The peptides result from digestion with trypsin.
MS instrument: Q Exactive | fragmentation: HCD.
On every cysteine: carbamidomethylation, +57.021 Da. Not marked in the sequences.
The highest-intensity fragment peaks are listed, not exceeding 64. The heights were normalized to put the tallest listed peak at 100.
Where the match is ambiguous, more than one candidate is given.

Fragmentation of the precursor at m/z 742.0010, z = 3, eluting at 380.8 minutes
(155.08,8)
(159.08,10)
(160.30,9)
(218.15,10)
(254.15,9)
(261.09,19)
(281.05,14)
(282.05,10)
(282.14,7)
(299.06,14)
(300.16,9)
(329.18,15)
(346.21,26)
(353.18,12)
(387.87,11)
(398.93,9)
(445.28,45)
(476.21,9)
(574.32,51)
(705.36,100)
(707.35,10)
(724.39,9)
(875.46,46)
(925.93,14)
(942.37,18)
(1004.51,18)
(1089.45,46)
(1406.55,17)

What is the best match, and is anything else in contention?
{"SASEVSHEDFMEGIMEVQAK": 0.99}

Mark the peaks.
159.08 -> b2 | 218.15 -> y2 | 261.09 -> internal ME | 282.14 -> internal EGI-H2O | 300.16 -> internal EGI | 329.18 -> y3-NH3 | 346.21 -> y3 | 353.18 -> y6^2 | 445.28 -> y4 | 574.32 -> y5 | 705.36 -> y6 | 875.46 -> y8 | 942.37 -> b9 | 1004.51 -> y9 | 1089.45 -> b10 | 1406.55 -> b13